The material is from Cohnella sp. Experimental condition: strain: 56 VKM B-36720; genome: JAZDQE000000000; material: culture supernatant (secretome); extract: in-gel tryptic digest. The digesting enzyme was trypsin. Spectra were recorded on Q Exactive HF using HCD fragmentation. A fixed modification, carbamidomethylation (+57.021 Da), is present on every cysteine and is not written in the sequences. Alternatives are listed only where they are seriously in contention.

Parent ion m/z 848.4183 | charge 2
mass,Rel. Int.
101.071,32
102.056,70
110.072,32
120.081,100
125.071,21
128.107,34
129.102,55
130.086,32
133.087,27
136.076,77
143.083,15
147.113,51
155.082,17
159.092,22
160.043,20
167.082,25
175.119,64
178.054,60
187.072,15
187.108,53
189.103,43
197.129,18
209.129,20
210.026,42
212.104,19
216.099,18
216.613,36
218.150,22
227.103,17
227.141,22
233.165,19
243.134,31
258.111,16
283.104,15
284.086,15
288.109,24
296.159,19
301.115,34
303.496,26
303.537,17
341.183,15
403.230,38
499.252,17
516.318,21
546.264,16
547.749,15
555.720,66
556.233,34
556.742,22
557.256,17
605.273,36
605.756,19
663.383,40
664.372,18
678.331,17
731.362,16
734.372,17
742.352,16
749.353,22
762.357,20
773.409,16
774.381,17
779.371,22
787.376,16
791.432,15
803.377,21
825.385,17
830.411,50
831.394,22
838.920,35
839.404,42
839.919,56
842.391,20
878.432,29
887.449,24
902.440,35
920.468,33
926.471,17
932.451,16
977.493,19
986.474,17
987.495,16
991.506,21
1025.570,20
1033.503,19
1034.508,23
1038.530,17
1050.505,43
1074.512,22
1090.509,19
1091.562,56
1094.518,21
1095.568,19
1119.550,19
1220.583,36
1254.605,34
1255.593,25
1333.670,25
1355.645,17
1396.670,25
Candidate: (ac)-LANTGFYNNLSFHR (confidence 60%) or something unlisted (confidence 40%)
Precursor neutral mass: 1694.822 Da
Interpreted peaks:
ion	m/z
y1	175.119
y6	773.409
y7	887.449
y8	1050.505
y10	1254.605
y11	1355.645
y11++	678.331
b2	227.141
b3	341.183
b5	499.252
y13-NH3++	762.357
b2-H2O	209.129
a1	128.107
precursor-H2O++	839.404
Imm-H	110.072
Imm-F	120.081
Imm-Y	136.076